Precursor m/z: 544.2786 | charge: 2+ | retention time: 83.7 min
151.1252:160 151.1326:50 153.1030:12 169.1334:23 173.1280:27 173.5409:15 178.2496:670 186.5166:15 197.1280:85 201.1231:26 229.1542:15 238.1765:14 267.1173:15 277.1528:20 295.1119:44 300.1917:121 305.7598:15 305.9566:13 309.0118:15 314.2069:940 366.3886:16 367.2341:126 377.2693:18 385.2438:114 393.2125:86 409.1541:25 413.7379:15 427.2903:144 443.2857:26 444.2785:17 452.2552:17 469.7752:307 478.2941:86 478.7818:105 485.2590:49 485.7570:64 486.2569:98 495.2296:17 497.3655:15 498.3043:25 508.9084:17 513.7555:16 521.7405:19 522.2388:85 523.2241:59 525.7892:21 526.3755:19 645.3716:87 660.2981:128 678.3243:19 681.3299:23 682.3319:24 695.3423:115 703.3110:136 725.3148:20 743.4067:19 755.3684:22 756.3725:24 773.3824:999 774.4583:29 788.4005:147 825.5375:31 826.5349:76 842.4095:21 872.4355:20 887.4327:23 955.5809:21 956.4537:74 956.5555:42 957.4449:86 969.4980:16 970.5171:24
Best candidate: SILAYM(+15.99)FNL [very high]
Formula: C51H78N10O14S | Error: +0.6 ppm | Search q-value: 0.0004 | Protein: Exportin-1 (XPO1, O14980) | Position in protein: 944-952 | Organism: Homo sapiens | Measured neutral mass: 1086.543 Da | Residues whose order the peaks leave open: S1-I2, Y5-M6
Fragment matches:
- a2, 173.1280
- b2, 201.1231
- b3, 314.2069
- b4-H2O, 367.2341
- b4, 385.2438
- y3, 393.2125
- internal M(+15.99)FN, 409.1541
- internal LAYM(+15.99), 495.2296
- y4-H2O, 522.2388
- y4-NH3, 523.2241
- b6, 695.3423
- y5, 703.3110
- b7, 842.4095
- y7, 887.4327
- b8, 956.4537

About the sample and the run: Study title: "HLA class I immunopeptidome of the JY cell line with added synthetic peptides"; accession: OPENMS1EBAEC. Organism of origin: Homo sapiens. Recorded for this sample: strain: JY cell line. Note that the peptides were measured with no protease digestion. The method of fragmentation was CID.